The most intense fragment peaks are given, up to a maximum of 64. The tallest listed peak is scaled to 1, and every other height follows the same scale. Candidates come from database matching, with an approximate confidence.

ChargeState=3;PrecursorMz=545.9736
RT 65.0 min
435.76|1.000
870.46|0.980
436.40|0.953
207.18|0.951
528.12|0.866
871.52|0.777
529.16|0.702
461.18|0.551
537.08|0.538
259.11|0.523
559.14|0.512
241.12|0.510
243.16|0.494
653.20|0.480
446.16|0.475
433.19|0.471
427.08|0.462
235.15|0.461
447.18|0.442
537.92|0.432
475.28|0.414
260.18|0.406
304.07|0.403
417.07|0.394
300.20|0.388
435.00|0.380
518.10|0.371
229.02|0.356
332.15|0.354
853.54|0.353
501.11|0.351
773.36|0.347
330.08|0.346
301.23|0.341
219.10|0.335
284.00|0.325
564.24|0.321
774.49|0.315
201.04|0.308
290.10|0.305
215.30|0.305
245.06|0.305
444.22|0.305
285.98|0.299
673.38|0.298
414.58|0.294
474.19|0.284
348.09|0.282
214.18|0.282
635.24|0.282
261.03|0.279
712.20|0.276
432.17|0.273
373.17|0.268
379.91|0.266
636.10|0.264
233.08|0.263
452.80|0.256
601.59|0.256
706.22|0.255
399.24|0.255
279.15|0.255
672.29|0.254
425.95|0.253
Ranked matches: {"SFEAFAIPTIIGEIK": "99%"}
Explained intensity: 18%
Bond coverage: 7 of 14
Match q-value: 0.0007
Protein: RNA polymerase sigma-B factor (sigB, P06574)
Residues: 81-95
Species: Bacillus subtilis
Observed mass: 1634.899 Da
Peak assignments:
435.76|1.000 (y8^2)
870.46|0.980 (y8)
436.40|0.953 (none)
207.18|0.951 (none)
528.12|0.866 (none)
871.52|0.777 (none)
529.16|0.702 (none)
461.18|0.551 (none)
537.08|0.538 (none)
259.11|0.523 (none)
559.14|0.512 (y5)
241.12|0.510 (none)
243.16|0.494 (none)
653.20|0.480 (b6)
446.16|0.475 (y4)
433.19|0.471 (none)
427.08|0.462 (none)
235.15|0.461 (none)
447.18|0.442 (none)
537.92|0.432 (none)
475.28|0.414 (none)
260.18|0.406 (none)
304.07|0.403 (none)
417.07|0.394 (none)
300.20|0.388 (none)
435.00|0.380 (none)
518.10|0.371 (none)
229.02|0.356 (none)
332.15|0.354 (none)
853.54|0.353 (none)
501.11|0.351 (none)
773.36|0.347 (y7)
330.08|0.346 (none)
301.23|0.341 (none)
219.10|0.335 (none)
284.00|0.325 (none)
564.24|0.321 (none)
774.49|0.315 (none)
201.04|0.308 (none)
290.10|0.305 (none)
215.30|0.305 (none)
245.06|0.305 (none)
444.22|0.305 (none)
285.98|0.299 (none)
673.38|0.298 (none)
414.58|0.294 (none)
474.19|0.284 (none)
348.09|0.282 (none)
214.18|0.282 (none)
635.24|0.282 (b6-18)
261.03|0.279 (none)
712.20|0.276 (none)
432.17|0.273 (b8^2)
373.17|0.268 (none)
379.91|0.266 (none)
636.10|0.264 (none)
233.08|0.263 (none)
452.80|0.256 (none)
601.59|0.256 (y11^2)
706.22|0.255 (none)
399.24|0.255 (none)
279.15|0.255 (none)
672.29|0.254 (y6)
425.95|0.253 (none)

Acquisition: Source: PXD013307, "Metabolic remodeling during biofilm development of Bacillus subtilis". The sample derives from Bacillus subtilis subsp. subtilis NCIB 3610 = ATCC 6051 = DSM 10. Experimental condition: strain: NCIB 3610; material: pellicle biofilm cells; time: 32 h. The protease here was trypsin. Fragmentation by HCD. The fragment scans are low resolution (about ±0.5 m/z).